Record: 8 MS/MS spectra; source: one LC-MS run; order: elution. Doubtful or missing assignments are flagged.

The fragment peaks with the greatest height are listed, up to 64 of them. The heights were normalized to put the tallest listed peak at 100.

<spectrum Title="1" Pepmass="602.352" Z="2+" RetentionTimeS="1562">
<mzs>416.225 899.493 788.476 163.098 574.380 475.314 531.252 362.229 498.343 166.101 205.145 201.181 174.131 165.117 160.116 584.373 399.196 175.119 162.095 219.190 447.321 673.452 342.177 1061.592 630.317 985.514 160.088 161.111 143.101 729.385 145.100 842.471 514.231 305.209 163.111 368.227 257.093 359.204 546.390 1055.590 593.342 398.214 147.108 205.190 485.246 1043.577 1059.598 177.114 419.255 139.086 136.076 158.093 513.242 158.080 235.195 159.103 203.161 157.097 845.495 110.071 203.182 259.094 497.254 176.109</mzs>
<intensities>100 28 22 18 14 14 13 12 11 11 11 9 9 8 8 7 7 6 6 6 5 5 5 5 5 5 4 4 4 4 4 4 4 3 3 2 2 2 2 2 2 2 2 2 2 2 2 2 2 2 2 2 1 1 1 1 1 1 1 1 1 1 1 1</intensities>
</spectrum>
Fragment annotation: 175.119 is y1; 359.204 is y3; 416.225 is y4; 531.252 is y5; 630.317 is y6; 729.385 is y7; 842.471 is y8; 362.229 is b1; 475.314 is b2; 574.380 is b3; 673.452 is b4; 788.476 is b5; 845.495 is b6; 158.093 is y1-NH3; 342.177 is y3-NH3; 398.214 is y4-H2O; 399.196 is y4-NH3; 513.242 is y5-H2O; 514.231 is y5-NH3; 447.321 is a2; 546.390 is a3; 593.342 is precursor-H2O++; 305.209 is tag ion
First choice: [+304.2054]-GLVVN[+0.9840]GPSR
P(correct): 0.99
Theoretical neutral mass: 1202.6926 Da
Intensity explained: 55%
Bonds covered: 7 of 8
Source protein: Complement component C6 (C6, Q29RU4)

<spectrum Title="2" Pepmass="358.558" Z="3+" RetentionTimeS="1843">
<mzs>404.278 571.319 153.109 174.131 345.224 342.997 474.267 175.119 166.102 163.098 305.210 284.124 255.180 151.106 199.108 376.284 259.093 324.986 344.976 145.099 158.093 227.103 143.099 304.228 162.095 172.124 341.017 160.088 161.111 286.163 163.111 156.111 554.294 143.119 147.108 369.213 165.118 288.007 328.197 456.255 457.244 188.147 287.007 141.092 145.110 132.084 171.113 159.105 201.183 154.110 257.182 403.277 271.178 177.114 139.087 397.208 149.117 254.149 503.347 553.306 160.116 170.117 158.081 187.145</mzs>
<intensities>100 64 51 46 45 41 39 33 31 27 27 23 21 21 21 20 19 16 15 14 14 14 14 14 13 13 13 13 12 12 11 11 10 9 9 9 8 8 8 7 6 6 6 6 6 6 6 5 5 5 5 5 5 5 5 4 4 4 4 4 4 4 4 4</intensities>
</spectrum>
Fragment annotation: -
First choice: no peptide assigned

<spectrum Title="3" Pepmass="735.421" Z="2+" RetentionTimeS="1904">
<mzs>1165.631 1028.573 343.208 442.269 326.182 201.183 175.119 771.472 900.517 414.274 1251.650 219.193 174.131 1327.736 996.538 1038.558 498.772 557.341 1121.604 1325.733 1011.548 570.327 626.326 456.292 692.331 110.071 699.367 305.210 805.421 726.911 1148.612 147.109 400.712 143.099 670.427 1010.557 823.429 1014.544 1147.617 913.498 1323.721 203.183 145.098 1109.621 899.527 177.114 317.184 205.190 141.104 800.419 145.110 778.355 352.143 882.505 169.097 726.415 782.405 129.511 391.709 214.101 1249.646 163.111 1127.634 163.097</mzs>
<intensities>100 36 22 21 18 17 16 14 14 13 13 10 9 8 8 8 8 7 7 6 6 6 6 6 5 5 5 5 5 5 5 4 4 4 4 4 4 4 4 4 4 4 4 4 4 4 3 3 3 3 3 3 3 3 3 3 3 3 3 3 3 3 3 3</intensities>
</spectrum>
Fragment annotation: 175.119 is y1; 343.208 is y3; 456.292 is y4; 557.341 is y5; 670.427 is y6; 771.472 is y7; 900.517 is y8; 1028.573 is y9; 442.269 is b1; 570.327 is b2; 699.367 is b3; 800.419 is b4; 913.498 is b5; 1014.544 is b6; 1127.634 is b7; 326.182 is y3-NH3; 882.505 is y8-H2O; 1010.557 is y9-H2O; 1011.548 is y9-NH3; 782.405 is b4-H2O; 996.538 is b6-H2O; 498.772 is b6-H2O++; 1109.621 is b7-H2O; 414.274 is a1; 726.415 is precursor-H2O++; 726.911 is precursor-NH3++; 141.104 is internal-PA-CO; 169.097 is internal-PA; 110.071 is H immonium; 305.210 is tag ion
First choice: [+304.2054]-HQQ[+0.9840]TITIPAR
P(correct): 0.98
Theoretical neutral mass: 1468.8305 Da
Intensity explained: 48%
Bonds covered: 8 of 9
Source protein: Complement C3 (C3, Q2UVX4)

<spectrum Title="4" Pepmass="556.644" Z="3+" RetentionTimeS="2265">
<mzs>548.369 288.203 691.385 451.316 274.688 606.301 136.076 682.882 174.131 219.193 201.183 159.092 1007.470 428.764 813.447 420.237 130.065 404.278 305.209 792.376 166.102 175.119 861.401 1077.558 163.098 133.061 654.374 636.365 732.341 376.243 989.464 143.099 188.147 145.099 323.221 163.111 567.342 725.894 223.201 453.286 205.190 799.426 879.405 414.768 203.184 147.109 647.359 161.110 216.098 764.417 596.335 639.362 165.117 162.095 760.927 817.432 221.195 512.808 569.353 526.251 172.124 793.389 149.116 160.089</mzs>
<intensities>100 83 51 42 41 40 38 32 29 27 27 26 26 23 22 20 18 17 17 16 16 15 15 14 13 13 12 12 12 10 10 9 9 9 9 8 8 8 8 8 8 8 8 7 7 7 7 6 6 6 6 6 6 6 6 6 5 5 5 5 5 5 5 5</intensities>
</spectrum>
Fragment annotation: 451.316 is y1; 548.369 is y2; 274.688 is y2++; 596.335 is y7++; 420.237 is b1; 606.301 is b3; 792.376 is b4; 879.405 is b5; 1007.470 is b6; 861.401 is b5-H2O; 989.464 is b6-H2O; 159.092 is W immonium; 305.209 is tag ion
First choice: [+304.2054]-N[+0.9840]GEWSQLPK[+304.2054]
P(correct): 0.99
Theoretical neutral mass: 1666.9140 Da
Intensity explained: 35%
Bonds covered: 8 of 8

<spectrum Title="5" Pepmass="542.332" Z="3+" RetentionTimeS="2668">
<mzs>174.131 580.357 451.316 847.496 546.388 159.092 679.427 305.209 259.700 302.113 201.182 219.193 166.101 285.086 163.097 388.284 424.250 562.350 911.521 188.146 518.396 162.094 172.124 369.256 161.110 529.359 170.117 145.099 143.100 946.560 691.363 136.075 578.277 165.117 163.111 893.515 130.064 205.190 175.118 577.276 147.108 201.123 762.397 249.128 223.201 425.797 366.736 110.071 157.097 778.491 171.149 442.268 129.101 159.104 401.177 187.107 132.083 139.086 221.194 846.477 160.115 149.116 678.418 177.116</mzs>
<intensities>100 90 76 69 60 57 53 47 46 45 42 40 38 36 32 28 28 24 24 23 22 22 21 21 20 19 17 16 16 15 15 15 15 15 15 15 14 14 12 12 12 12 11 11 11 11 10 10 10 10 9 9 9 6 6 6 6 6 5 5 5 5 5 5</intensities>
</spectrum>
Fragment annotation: 451.316 is y1; 580.357 is y2; 679.427 is y3; 778.491 is y4; 893.515 is y5; 546.388 is b2; 366.736 is b3++; 847.496 is b4; 424.250 is b4++; 946.560 is b5; 562.350 is y2-H2O; 529.359 is b2-NH3; 518.396 is a2; 401.177 is internal-WDV; 159.092 is W immonium; 305.209 is tag ion
First choice: K[+304.2054]IWDVVEK[+304.2054]
P(correct): 0.70
Close rivals: [+304.2054]-KIWDVVEK[+304.2054] 0.20
Source protein: Complement C3 (C3, Q2UVX4)

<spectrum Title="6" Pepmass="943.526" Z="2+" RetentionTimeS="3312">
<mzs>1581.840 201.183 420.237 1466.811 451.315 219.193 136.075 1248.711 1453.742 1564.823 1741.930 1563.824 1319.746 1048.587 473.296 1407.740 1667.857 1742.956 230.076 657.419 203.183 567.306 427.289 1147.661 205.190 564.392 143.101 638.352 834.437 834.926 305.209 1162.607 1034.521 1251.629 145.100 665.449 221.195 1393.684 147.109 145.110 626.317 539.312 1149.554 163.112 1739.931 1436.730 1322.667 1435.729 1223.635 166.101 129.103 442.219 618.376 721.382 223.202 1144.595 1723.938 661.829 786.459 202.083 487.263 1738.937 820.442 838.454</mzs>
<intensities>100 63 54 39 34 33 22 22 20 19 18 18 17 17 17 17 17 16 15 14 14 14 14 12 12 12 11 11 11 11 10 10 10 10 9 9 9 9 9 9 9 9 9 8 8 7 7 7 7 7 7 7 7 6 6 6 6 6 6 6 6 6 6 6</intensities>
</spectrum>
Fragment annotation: 451.315 is y1; 564.392 is y2; 786.459 is y4; 1048.587 is y6; 1147.661 is y7; 1248.711 is y8; 1319.746 is y9; 1466.811 is y10; 420.237 is b1; 567.306 is b2; 638.352 is b3; 838.454 is b5; 1251.629 is b8; 1322.667 is b9; 1435.729 is b10; 721.382 is b4-H2O; 820.442 is b5-H2O; 539.312 is a2; 1407.740 is a10; 136.075 is Y immonium; 305.209 is tag ion; 1436.730 is b10 isotope
First choice: [+304.2054]-DFATVYVEAIK[+304.2054] + a sodium ion in place of a proton (+21.982 Da) (site open)
P(correct): 0.90
Source protein: Apolipoprotein A-I (APOA1, P15497)

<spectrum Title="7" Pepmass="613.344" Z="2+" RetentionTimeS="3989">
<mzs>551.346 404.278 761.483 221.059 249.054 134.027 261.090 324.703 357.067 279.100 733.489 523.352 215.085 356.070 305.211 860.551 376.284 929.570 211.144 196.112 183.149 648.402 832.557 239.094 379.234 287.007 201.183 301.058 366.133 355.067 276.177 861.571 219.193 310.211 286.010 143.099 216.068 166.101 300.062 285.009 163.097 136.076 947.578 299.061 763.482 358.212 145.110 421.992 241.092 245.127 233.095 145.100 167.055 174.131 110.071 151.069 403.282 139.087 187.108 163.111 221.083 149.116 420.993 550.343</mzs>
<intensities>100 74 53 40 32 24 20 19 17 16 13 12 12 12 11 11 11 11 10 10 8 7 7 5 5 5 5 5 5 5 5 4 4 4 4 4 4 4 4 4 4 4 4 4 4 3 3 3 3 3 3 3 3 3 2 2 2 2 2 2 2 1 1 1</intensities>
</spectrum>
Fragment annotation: 279.100 is y2; 366.133 is y3; 404.278 is b1; 551.346 is b2; 648.402 is b3; 761.483 is b4; 860.551 is b5; 947.578 is b6; 261.090 is y2-H2O; 929.570 is b6-H2O; 376.284 is a1; 523.352 is a2; 733.489 is a4; 832.557 is a5; 183.149 is internal-PL-CO; 187.108 is internal-VS; 211.144 is internal-PL; 221.059 is internal-SC[+58.0055]-CO; 245.127 is internal-FP; 249.054 is internal-SC[+58.0055]; 310.211 is internal-PLV; 358.212 is internal-FPL; 305.211 is tag ion
First choice: [+304.2054]-VFPLVSC[+58.0055]V
P(correct): 0.80
Close rivals: anything else 0.20

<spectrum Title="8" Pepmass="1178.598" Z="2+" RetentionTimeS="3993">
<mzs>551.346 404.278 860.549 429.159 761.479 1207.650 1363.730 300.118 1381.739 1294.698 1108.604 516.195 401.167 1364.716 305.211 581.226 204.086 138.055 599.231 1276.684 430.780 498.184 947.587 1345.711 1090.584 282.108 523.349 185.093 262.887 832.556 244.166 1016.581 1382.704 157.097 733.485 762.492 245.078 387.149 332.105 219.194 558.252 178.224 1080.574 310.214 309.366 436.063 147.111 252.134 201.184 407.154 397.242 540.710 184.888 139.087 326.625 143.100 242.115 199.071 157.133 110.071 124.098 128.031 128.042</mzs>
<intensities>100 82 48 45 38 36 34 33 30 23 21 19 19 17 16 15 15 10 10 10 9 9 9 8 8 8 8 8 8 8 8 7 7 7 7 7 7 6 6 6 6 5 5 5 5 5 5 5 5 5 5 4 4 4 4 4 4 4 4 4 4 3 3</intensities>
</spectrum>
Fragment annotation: 404.278 is b1; 551.346 is b2; 761.479 is b4; 860.549 is b5; 947.587 is b6; 1108.604 is b7; 1207.650 is b8; 1294.698 is b9; 1381.739 is b10; 1090.584 is b7-H2O; 1276.684 is b9-H2O; 1363.730 is b10-H2O; 523.349 is a2; 733.485 is a4; 832.556 is a5; 157.097 is internal-SP-CO; 185.093 is internal-SP; 245.078 is internal-DE; 282.108 is internal-PSD-H2O; 300.118 is internal-PSD; 332.105 is internal-SDE; 387.149 is internal-SPSD; 397.242 is internal-PLVS; 429.159 is internal-PSDE; 516.195 is internal-PSDES; 558.252 is internal-PLVSC[+58.0055]; 305.211 is tag ion
First choice: [+304.2054]-VFPLVSC[+58.0055]VSSPSDESTVALG
P(correct): 0.90

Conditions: Material from Bos taurus was analysed. Recorded for this sample: material: serum; extract: abundant protein depletion (ProteoMiner), tryptic peptides. The peptides result from digestion with trypsin. Spectra were recorded on LTQ Orbitrap using HCD fragmentation.